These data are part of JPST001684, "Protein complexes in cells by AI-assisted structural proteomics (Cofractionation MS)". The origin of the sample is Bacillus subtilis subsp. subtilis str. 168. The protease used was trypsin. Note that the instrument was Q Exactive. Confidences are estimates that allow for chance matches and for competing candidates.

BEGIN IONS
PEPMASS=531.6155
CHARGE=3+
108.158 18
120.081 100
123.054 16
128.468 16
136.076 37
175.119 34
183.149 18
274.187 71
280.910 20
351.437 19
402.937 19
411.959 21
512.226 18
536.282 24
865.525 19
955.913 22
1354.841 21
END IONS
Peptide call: YGIPIDADLVFDVR
How sure: 0.60
Other contenders: -
Measured neutral mass: 1591.825 Da
Fragment annotation: 120.08 = imm F | 136.08 = imm Y | 175.12 = y1 | 274.19 = y2 | 536.28 = y4